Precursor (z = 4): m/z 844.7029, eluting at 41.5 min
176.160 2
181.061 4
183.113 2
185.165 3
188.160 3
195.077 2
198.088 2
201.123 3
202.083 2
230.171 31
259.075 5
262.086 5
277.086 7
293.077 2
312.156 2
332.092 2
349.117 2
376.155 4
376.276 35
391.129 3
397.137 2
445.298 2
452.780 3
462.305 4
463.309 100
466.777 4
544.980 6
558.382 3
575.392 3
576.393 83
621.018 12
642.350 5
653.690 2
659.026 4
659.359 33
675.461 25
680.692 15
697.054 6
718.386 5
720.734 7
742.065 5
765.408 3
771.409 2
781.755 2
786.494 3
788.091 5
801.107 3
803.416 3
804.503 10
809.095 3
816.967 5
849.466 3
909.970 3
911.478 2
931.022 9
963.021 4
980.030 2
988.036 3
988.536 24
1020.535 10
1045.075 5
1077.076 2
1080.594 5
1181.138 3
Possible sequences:
- (+229.16)-EK(+229.16)SEMK(+229.16)M(+15.99)EIDDLASNM(+15.99)EVISK(+229.16) [0.50]
- (+229.16)-EK(+229.16)SEM(+15.99)K(+229.16)MEIDDLASNM(+15.99)EVISK(+229.16) [0.50]
Source protein: Myosin-1 (Myh1, Q5SX40)
Precursor neutral mass: 3374.782 Da
Assignments (top candidate):
376.276 → y1
463.309 → y2
576.393 → y3
675.461 → y4
804.503 → y5
466.777 → b4^2
963.021 → b10^2
642.350 → b10^3
1020.535 → b11^2
680.692 → b11^3
1077.076 → b12^2
718.386 → b12^3
742.065 → b13^3
809.095 → b15^3
445.298 → y2-18
558.382 → y3-18
786.494 → y5-18
183.113 → internal IS-18
201.123 → internal IS
202.083 → internal SN
259.075 → internal M(+15.99)E-18
262.086 → internal NM(+15.99)
277.086 → internal M(+15.99)E
349.117 → internal SNM(+15.99)
376.155 → internal M(+15.99)EV
391.129 → internal NM(+15.99)E
230.171 → tag ion

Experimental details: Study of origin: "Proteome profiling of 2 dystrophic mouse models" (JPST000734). Biological source: Mus musculus. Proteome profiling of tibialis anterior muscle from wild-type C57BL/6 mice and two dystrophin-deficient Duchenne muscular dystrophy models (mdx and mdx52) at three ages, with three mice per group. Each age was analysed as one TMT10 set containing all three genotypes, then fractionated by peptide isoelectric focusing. Recorded for this sample: strain: C57BL/6 background; material: tibialis anterior muscle; health: mixed: healthy and Duchenne muscular dystrophy models; time: 80 weeks of age; multiplexed genotypes: wild type, mdx, mdx52 (3 mice each); fraction: IEF fraction 40. The digestion used trypsin. Fragmentation: HCD; instrument: Q Exactive.